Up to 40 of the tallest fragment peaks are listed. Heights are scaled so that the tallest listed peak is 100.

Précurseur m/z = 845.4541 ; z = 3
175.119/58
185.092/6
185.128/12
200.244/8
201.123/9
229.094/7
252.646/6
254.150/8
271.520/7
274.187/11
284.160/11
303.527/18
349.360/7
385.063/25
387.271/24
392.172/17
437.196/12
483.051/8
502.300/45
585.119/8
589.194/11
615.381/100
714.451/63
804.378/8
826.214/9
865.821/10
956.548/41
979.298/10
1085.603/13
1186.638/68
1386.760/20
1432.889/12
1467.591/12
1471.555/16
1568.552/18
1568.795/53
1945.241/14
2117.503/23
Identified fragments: 175.119 y1, 185.128 b2, 201.123 int(VT), 229.094 int(NN), 254.150 b3-H2O, 274.187 y2, 387.271 y3, 502.300 y4, 615.381 y5, 714.451 y6, 956.548 y8, 1085.603 y9, 1186.638 y10, 1386.760 y12
Call: IASFSTLNNVTSLTENQVLDIVR 99%
Chemical formula: C110H184N30O38; Theoretical neutral mass: 2533.3388 Da; Mass error: +0.7 ppm; Backbone bonds with an ion: 11 of 22; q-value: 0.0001; Protein: DUF1741 domain-containing protein (A0A5K4FAC4); Taxon: Schistosoma mansoni; Observed mass: 2533.340 Da; Order not shown by the fragments: I1-A2, S3-T11, S12-L13, N16-Q17

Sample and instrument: The material is from Schistosoma mansoni. Sample conditions: material: esophageal fragment; time: adult, 45 days after mouse infection. Protein cleavage by trypsin.